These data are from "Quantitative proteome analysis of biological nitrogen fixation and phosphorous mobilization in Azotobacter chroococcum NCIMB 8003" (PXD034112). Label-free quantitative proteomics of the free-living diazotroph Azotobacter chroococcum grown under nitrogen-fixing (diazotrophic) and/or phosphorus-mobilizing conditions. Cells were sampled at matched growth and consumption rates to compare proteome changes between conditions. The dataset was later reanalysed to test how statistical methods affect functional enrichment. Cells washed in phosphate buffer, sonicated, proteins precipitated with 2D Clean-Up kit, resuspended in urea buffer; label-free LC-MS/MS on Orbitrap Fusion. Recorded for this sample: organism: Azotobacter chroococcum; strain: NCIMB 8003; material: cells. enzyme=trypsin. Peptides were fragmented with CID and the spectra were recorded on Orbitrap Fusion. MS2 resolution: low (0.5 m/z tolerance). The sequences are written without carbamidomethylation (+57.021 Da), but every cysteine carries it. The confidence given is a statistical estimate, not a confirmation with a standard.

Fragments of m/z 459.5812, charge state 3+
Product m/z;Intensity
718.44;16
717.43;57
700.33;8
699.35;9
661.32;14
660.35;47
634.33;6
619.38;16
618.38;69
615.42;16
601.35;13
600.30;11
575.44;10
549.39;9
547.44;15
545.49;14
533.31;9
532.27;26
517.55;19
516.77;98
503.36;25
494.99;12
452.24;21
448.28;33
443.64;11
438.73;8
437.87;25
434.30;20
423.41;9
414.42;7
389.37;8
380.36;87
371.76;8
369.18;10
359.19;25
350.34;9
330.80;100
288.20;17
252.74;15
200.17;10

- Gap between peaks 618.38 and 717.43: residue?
  The interval measures 99.05 and matches valine (V), residue mass 99.07.

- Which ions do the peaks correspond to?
  330.80 is b5++; 380.36 is b6++; 618.38 is y5; 717.43 is y6; 660.35 is b5; 532.27 is b4; 359.19 is y6++; 437.87 is b7++; 503.36 is y4; 288.20 is y2 or b2; 718.44 is y6 isotope; 619.38 is y5 isotope; 545.49 is y9++ or b9++; 661.32 is b5 isotope; 494.99 is b8++; 533.31 is b4 isotope; 423.41 is y7++; 389.37 is y3; 414.42 is y7-H2O++

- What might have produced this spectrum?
  - RMPFQVDNTLR (almost certain, 99%)

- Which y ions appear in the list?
  y3, y4, y5, y6 and y7.

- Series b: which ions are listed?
  b4, b5, b6, b7 and b8.

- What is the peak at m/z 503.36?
  Peak m/z 503.36 -> y4: the last 4 residues (NTLR), charge 1+.